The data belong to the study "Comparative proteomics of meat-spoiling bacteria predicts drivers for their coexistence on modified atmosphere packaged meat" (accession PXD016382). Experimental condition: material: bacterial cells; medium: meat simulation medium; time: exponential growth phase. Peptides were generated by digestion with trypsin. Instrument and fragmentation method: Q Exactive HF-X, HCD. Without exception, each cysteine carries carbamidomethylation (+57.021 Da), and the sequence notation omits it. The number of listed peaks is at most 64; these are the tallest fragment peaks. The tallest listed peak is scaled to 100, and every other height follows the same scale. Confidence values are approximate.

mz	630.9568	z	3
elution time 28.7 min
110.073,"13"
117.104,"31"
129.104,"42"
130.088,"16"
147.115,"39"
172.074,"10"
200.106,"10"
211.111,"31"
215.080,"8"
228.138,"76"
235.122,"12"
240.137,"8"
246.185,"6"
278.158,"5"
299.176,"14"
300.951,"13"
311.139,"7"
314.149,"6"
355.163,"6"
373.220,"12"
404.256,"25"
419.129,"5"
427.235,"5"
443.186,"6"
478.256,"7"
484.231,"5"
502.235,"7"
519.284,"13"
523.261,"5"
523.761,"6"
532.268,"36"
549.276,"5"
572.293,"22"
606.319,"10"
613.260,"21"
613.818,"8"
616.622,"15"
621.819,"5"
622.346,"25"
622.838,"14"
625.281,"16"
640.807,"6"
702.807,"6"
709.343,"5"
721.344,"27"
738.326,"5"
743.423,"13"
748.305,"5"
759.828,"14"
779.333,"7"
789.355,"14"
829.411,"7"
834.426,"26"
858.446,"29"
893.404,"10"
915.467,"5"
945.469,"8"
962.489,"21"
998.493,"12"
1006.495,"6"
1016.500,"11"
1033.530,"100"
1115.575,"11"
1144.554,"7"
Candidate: [Carbamyl]-GNVCHHHLDYQNPEK (prob. 85%)
Monoisotopic mass: 1889.8227 Da
Matched intensity: 21%
Cleavages seen: 10 of 14
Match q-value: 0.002
Neutral mass: 1889.849 Da
Order not shown by the fragments: G1-N2, D9-Q11, P13-E14
Peak assignments: imm(H) (110.073); y1-18 (129.104); y1-17 (130.088); y1 (147.115); b2 (215.080); b3 (314.149); b7^2+ (443.186); parent-17^3+ (625.281); y10^2+ (640.807); b11^2+ (702.807); y11^2+ (709.343); b6 (748.305); b12^2+ (759.828); y12^2+ (789.355); y7 (893.404); y8 (1006.495)